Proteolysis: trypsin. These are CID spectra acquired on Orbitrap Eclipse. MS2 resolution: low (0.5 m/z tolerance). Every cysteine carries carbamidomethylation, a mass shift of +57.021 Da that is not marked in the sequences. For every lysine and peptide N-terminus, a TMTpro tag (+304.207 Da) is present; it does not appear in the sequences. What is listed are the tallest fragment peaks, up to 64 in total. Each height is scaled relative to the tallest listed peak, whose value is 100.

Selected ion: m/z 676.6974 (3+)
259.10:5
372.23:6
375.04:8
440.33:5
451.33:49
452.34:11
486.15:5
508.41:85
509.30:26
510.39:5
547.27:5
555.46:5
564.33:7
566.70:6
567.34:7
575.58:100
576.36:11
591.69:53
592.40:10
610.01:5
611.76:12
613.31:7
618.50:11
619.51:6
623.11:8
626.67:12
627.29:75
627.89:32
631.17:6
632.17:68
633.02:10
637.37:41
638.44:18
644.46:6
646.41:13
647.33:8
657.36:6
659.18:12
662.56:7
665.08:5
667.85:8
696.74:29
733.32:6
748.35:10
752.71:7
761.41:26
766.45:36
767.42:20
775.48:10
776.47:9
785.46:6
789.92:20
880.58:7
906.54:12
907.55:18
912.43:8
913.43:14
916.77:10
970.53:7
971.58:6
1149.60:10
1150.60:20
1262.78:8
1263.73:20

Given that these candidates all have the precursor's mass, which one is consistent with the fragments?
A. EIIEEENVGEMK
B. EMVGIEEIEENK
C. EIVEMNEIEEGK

C
Per candidate, the matched b and y ions number 4 for A, 1 for B and 12 for C.

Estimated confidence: firm, 99%
Labelled peaks:
ion	m/z
y5 2+	440.33
y1	451.33
y1 13C	452.34
y2	508.41
y2 13C	509.30
b2	547.27
b7 2+	575.58
a3 or y8-H2O 2+	618.50
y8 2+	627.29
b8 2+	632.17
y3	637.37
y3 13C	638.44
b3	646.41
b9 2+	696.74
y4-H2O	748.35
y4	766.45
y4 13C	767.42
b4	775.48
b5	906.54
b7	1149.60
b8	1262.78